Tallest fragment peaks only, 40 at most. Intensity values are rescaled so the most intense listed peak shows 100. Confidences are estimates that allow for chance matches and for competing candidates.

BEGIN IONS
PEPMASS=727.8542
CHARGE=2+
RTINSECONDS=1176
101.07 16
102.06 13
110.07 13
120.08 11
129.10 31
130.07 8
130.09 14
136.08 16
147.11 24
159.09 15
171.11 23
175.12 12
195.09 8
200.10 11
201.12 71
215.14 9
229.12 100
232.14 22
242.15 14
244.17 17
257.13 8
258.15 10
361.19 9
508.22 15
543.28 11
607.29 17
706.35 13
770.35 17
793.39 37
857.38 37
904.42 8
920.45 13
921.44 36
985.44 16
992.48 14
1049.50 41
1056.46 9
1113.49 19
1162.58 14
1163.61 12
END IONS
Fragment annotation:
| m/z | ion |
|---|---|
| 175.12 | y1 +R |
| 232.14 | y2 +G |
| 361.19 | y3 +E |
| 508.22 | y4 +M(ox) |
| 607.29 | y5 +V |
| 770.35 | y6 +Y |
| 857.38 | y7 +S |
| 985.44 | y8 +Q |
| 1113.49 | y10 +GA |
| 229.12 | b2 +VE |
| 706.35 | y6-CH4SO |
| 793.39 | y7-CH4SO |
| 921.44 | y8-CH4SO |
| 992.48 | y9-CH4SO |
| 1049.50 | y10-CH4SO |
| 1162.58 | y11-CH4SO |
| 201.12 | a2 |
| 171.11 | internal LG |
| 200.10 | internal AQ |
| 242.15 | internal LGA |
| 257.13 | internal GAQ |
| 101.07 | imm. Q |
| 102.06 | imm. E |
| 136.08 | imm. Y |
Likeliest peptide: VELGAQSYVM(ox)EGR - 0.99
Modifications: oxidation on M10
Molecular formula: C61H99N17O22S
Calculated mass: 1453.6871 Da
Mass error: +4.6 ppm
Bonds covered: 10 of 12
Precursor neutral mass: 1453.694 Da

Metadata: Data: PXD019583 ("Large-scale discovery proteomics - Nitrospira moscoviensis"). The biological material was derived from Nitrospira moscoviensis. Experimental condition: strain: M-1; genome: NZ_CP011801.1; material: cells; medium: NOB mineral salts medium with nitrite; setting: membrane bioreactor, steady state; extract: membrane protein fraction (DDM solubilised). Enzyme used for proteolysis: trypsin. These spectra were measured on Q Exactive.